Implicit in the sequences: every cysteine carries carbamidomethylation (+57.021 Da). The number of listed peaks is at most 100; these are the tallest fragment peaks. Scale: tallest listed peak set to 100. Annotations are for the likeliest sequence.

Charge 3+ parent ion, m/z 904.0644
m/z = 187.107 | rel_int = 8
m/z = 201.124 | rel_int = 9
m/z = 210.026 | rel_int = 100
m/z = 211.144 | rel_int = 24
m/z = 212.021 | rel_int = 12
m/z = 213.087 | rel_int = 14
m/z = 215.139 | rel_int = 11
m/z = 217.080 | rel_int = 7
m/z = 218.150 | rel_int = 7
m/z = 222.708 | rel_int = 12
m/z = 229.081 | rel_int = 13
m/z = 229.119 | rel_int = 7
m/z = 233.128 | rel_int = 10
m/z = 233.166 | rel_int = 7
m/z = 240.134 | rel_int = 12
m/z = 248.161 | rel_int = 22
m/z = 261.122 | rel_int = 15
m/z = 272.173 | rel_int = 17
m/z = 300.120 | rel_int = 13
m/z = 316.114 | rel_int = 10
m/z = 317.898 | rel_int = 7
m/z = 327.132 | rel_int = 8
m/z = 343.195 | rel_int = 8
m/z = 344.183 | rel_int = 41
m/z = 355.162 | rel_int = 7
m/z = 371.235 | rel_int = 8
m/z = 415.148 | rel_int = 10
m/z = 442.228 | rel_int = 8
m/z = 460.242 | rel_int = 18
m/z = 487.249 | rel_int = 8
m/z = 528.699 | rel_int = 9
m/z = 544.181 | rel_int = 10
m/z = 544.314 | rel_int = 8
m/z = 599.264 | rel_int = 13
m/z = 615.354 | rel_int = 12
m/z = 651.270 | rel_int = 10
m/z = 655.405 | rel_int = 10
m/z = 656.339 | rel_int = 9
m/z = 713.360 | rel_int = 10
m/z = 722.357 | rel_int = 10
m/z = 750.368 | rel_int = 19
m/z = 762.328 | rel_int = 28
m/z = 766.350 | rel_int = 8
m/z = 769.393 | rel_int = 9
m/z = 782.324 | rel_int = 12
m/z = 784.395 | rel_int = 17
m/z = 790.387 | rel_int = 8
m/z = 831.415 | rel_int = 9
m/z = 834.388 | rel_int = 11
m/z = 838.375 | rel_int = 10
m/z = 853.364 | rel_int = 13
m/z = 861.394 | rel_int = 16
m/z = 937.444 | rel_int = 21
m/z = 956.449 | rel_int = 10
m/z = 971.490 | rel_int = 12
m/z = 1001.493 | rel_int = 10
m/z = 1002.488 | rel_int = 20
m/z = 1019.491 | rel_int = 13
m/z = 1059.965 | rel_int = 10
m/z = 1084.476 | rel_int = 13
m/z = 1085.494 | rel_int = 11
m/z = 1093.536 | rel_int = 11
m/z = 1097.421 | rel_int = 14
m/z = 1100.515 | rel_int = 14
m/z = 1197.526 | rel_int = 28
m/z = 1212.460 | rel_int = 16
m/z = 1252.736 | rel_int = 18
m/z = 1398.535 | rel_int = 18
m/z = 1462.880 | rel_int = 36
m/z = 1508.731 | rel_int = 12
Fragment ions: 651.270 = y5 | 782.324 = y6 +M | 853.364 = y7 +A | 1097.421 = y9 +DE | 1212.460 = y10 +D | 1398.535 = y11 +W | 838.375 = b8 | 937.444 = b9 +V | 1100.515 = b10 +Y
Call: APSNQPNEVYLVWDDEAMSMEER 90%
PTMs: none | Chemical formula: C115H172N30O42S2 | Monoisotopic mass: 2709.1687 Da | Precursor mass error: +1.0 ppm | Intensity explained: 13% | Backbone bonds with an ion: 9 of 22 | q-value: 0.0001 | Measured neutral mass: 2709.171 Da | Residues whose order the peaks leave open: A1-E8, L11-V12, D15-E16, S19-R23

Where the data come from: Sample organism: Arabidopsis thaliana. For digestion, trypsin was used. MS used: Q Exactive.